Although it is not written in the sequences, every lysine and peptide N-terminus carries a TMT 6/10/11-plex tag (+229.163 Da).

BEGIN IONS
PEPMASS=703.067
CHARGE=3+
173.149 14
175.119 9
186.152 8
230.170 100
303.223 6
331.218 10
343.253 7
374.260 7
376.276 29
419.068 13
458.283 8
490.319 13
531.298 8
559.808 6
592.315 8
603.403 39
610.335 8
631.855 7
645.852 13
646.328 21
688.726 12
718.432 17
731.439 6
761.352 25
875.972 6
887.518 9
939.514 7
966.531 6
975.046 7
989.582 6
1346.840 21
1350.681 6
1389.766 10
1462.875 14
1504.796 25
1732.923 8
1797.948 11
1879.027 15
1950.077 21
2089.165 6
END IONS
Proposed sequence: TAEDDKTAVDLNK
Assignment confidence: firm, 99%
Mods: only the fixed ones
Intensity explained: 65%
Cleavages seen: 11 of 12
From protein: Phosphatidylinositol 4-phosphate 3-kinase C2 domain-containing subunit alpha (PIK3C2A, A0A8P0NR49)
Residues: 522-534
Taxon: Canis lupus
Order not fixed by the main ion series: A2-E3
Fragment annotation: 376.28: y_1 +K, 490.32: y_2 +N, 603.40: y_3 +L, 718.43: y_4 +D, 989.58: y_7 +TAV, 1346.84: y_8 +K, 731.44: y_9++ +D, 331.22: b_1 +T, 531.30: b_3 +AE, 646.33: b_4 +D, 761.35: b_5 +D, 559.81: b_6++ +K, 610.34: b_7++ +T, 645.85: b_8++ +A, 1389.77: b_9 +V, 1504.80: b_10 +D, 303.22: a_1, 374.26: a_2, 230.17: cleaved tag

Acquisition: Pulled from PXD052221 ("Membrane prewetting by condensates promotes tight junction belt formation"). Taxonomy: Canis lupus familiaris. Time-resolved APEX2 proximity proteomics of ZO-1 in MDCK-II cells after a calcium switch, to follow how tight junction composition changes during belt assembly. Samples are compared with the calcium-depleted state (time zero) using TMT10plex labelling. Sample conditions: strain: MDCK-II. Peptides were generated by digestion with trypsin. The experiment used Orbitrap Fusion Lumos as its mass spectrometer.